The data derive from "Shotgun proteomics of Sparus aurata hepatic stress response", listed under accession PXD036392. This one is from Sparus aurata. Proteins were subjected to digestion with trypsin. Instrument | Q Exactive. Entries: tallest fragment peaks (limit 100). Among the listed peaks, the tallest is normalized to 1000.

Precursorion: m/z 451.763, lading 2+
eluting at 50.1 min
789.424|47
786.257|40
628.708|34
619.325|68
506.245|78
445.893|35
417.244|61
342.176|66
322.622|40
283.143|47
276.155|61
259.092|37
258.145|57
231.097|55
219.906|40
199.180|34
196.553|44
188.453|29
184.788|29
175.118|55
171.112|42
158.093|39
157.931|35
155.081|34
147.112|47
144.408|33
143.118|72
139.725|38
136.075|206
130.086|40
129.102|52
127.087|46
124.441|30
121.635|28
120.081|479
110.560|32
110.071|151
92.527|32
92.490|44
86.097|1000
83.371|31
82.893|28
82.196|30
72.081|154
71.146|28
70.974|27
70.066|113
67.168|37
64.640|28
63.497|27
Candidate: LGILTEEK - 0.99
PTMs: none; Monoisotopic mass: 901.5120 Da; Backbone bonds with an ion: 6 of 7; Protein: Spectrin alpha chain, non-erythrocytic 1 (SPTAN1, A0A671Y1K4); Position in protein: 465-472; Observed mass: 901.511 Da; Order not shown by the fragments: T5-E6
Identified fragments:
Imm-L/I 86.097
y1-H2O 129.102
y1-NH3 130.086
a2 143.118
y1 147.112
b2 171.112
y2-H2O 258.145
y2 276.155
y4 506.245
y5 619.325
y7 789.424